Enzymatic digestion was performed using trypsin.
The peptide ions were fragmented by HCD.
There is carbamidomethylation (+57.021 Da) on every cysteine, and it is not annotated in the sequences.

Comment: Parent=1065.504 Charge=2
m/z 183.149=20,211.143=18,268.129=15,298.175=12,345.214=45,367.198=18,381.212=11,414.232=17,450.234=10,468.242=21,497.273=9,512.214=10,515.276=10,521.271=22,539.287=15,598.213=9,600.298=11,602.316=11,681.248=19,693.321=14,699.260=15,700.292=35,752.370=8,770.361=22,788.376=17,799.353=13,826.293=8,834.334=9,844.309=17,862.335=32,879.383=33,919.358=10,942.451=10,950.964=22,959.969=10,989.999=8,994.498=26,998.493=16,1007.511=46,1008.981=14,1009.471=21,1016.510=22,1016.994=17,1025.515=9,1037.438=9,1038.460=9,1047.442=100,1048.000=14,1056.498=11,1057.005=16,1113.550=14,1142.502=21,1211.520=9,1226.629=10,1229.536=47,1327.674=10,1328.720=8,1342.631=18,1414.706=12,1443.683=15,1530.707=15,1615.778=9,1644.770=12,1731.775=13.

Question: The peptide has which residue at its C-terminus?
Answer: Lysine, symbol K.

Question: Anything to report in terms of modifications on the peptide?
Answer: Yes, it has phosphorylation on S17.

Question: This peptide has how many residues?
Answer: It has 20 residues.

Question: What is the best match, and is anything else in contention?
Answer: IPSTSNSTLSSQQVSTS(ph)PTK
Chance of being right: 0.99
Close rivals: none

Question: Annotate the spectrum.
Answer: y11 at 1229.536, y3 at 345.214, y6 at 700.292, b8-H2O at 770.361, p-H3PO4++ at 1016.510, b5-H2O at 468.242, y10 at 1142.502, a2 at 183.149, y12 at 1342.631, b2 at 211.143, b8 at 788.376, y4-H3PO4 at 414.232, p-NH3++ at 1057.005, y14 at 1530.707, y13 at 1443.683, y7 at 799.353, y16 at 1731.775, b3 at 298.175, y15 at 1644.770, y6-H3PO4 at 602.316, b4-H2O at 381.212, b6 at 600.298, p-H2O++ at 1056.498, y19-H3PO4++ at 959.969, y5-H3PO4 at 515.276, y4 at 512.214, y11-H2O at 1211.520, y9-NH3 at 1038.460

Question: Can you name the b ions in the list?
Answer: b2, b3, b6 and b8.

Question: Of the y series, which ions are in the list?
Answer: y3, y4, y6, y7, y10, y11, y12, y13, y14, y15 and y16.